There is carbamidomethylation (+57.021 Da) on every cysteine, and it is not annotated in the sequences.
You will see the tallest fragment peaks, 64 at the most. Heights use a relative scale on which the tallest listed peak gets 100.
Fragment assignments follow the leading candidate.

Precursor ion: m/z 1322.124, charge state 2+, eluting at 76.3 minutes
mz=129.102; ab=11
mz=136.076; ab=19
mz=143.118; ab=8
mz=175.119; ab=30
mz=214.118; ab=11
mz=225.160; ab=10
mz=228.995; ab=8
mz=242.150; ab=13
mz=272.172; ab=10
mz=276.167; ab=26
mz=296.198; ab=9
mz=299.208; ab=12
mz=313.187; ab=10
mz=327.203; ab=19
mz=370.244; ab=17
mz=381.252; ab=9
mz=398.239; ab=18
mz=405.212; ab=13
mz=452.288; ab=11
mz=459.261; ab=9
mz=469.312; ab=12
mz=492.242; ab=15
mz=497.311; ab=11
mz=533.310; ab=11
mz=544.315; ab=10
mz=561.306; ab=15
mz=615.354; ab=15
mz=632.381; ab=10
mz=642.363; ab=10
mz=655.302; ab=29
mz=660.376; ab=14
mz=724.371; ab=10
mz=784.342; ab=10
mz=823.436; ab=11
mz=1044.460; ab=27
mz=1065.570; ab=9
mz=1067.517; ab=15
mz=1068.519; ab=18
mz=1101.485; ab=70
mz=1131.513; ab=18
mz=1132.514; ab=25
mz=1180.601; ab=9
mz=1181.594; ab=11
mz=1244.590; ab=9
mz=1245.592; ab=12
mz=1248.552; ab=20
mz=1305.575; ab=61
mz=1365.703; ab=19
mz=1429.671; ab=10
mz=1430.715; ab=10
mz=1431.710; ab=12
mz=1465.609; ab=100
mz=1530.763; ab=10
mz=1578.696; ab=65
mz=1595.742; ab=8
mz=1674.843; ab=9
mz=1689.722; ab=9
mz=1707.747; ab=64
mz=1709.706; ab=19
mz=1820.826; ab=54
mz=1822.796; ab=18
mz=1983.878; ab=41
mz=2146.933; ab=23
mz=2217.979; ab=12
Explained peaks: 129.102 a2, 136.076 imm(Y), 175.119 y1, 214.118 internal GVG, 242.150 internal GLA, 276.167 y2, 313.187 b4, 327.203 internal GVGL, 405.212 y3, 469.312 a6, 492.242 y4, 497.311 b6, 632.381 a7, 642.363 b7-H2O, 655.302 y5, 660.376 b7, 784.342 y6, 823.436 b8, 1044.460 y8, 1065.570 b10, 1101.485 y9, 1248.552 y10, 1305.575 y11, 1465.609 y12, 1578.696 y13, 1689.722 y14-H2O, 1707.747 y14, 1820.826 y15, 1983.878 y16, 2146.933 y17, 2217.979 y18
ID: VGVGLAYYLEICGFGPYEYSETR 0.99
Elemental formula: C122H175N27O37S
Theoretical neutral mass: 2642.2363 Da
Matched intensity: 67%
Cleavages seen: 18 of 22
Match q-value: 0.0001
Observed mass: 2642.233 Da

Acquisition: Recorded for this sample: organism: Metallosphaera javensis; material: whole cells; treatment: none (host monoculture). Digestion protease: trypsin. Fragmentation: HCD; instrument: Orbitrap Exploris 480.